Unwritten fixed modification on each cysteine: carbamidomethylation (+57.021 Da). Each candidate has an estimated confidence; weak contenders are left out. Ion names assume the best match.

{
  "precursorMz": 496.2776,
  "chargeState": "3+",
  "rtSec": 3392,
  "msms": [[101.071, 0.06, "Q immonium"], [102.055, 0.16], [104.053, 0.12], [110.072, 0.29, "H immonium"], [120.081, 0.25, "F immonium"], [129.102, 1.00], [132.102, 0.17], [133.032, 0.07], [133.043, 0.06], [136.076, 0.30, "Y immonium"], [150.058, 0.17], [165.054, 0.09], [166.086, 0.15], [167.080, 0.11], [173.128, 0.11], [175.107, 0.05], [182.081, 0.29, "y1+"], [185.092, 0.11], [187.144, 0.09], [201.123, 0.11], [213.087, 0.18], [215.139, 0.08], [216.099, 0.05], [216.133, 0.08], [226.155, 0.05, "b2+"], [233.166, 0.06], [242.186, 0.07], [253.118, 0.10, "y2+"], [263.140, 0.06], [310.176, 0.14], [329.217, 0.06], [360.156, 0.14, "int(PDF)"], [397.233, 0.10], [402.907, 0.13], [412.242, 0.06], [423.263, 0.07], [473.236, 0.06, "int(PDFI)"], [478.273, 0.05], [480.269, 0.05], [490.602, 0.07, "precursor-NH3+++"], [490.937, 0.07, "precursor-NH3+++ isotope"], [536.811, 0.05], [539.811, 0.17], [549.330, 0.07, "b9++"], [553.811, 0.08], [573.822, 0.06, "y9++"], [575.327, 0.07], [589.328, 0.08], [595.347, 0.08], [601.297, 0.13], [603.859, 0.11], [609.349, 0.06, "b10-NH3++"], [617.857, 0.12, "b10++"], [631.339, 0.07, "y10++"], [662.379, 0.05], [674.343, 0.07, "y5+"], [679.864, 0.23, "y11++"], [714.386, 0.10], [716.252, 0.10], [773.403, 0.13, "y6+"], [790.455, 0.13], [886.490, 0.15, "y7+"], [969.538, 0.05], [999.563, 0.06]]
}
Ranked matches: {"KPDFILVRQHAY": "secure, 99%"}
Theoretical neutral mass: 1485.8092 Da | Error: +1.2 ppm | Bonds covered: 9 of 11 | Species: Homo sapiens | Precursor neutral mass: 1485.811 Da

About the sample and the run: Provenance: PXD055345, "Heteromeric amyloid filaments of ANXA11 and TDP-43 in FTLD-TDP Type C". Organism: Homo sapiens. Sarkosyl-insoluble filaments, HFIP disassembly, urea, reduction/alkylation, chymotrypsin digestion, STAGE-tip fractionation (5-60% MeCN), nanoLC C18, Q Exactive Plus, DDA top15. Digested with chymotrypsin. Data were collected with HCD fragmentation on Q Exactive Plus.